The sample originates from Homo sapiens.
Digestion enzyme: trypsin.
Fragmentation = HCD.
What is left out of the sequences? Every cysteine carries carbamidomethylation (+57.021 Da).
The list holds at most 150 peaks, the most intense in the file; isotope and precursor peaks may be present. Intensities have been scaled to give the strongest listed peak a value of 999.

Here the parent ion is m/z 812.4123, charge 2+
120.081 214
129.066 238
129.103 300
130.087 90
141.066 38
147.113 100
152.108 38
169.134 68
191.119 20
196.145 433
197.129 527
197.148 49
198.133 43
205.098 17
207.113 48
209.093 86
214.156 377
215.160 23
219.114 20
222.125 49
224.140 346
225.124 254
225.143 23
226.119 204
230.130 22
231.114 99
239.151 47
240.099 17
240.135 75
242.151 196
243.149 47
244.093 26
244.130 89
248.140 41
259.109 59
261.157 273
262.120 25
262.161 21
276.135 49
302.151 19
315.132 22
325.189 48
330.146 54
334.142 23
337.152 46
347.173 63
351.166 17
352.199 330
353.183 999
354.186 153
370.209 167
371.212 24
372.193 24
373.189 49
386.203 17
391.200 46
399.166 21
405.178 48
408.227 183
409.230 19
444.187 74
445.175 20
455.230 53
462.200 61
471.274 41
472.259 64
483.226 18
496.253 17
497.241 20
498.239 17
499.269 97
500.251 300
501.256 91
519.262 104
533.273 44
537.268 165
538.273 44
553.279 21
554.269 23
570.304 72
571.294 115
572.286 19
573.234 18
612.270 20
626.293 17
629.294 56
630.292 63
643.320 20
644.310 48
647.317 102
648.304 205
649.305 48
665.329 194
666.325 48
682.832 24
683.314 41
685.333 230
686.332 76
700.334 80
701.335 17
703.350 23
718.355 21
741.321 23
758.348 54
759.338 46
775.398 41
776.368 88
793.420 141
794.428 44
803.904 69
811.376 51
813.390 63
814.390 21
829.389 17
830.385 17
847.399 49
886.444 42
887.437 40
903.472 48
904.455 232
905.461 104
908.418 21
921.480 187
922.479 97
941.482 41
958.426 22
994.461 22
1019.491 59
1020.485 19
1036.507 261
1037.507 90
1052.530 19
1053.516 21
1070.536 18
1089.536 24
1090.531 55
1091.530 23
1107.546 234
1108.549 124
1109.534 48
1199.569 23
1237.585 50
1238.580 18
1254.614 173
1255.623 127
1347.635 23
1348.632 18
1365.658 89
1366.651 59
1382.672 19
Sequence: QIQFADQKQEFNK
How sure: very high
Modified residues: none
Chemical formula: C72H110N20O23
Calculated mass: 1622.8053 Da
Explained intensity: 68%
Cleavages seen: 11 of 12
Observed mass: 1622.810 Da
Peaks accounted for: b3-17 at 353.183, a2 at 214.156, b2-18 at 224.140, b3-18 at 352.199, b4-17 at 500.251, y1-18 at 129.103, y2 at 261.157, y8 at 1036.507, b2-17 at 225.124, y9 at 1107.546, y7-17 at 904.455, b6-18 at 685.333, F immonium at 120.081, y5-17 at 648.304, b2 at 242.151, y5 at 665.329, y7 at 921.480, y3 at 408.227, y10 at 1254.614, b3 at 370.209, y4 at 537.268, b3-17 13C at 354.186, y6 at 793.420, y10 13C at 1255.623, y9 13C at 1108.549, b5-17 at 571.294, y4-18 at 519.262, y7-17 13C at 905.461, y5-18 at 647.317, y1 at 147.113, y7 13C at 922.479, b4-18 at 499.269, b4-17 13C at 501.256, y8 13C at 1037.507, y1-17 at 130.087, y2-17 at 244.130, y11-17 at 1365.658, b6-18 13C at 686.332, b5-18 at 570.304, precursor-17^2+ at 803.904, int QFA at 347.173, int QFAD at 462.200, y11-17 13C at 1366.651, y10-17 at 1237.585, int QF at 276.135, y7-18 at 903.472, int QEF at 405.178, y5-17 13C at 649.305, y3-17 at 391.200, y4 13C at 538.273, y6 13C at 794.428, int KQEF at 533.273, b8-18 at 941.482, int QF-28 at 248.140, int DQ at 244.093, int FN at 262.120, y11-18^2+ at 682.832, y9-18 at 1089.536, b3 13C at 371.212, a2 13C at 215.160, b10-17 at 1199.569, b2-18 13C at 225.143, int FAD at 334.142, int ADQ at 315.132, y2 13C at 262.161, int FA at 219.114, int FA-28 at 191.119, y3 13C at 409.230, y11 at 1382.672, y10-17 13C at 1238.580, b9-17 at 1070.536, int KQE at 386.203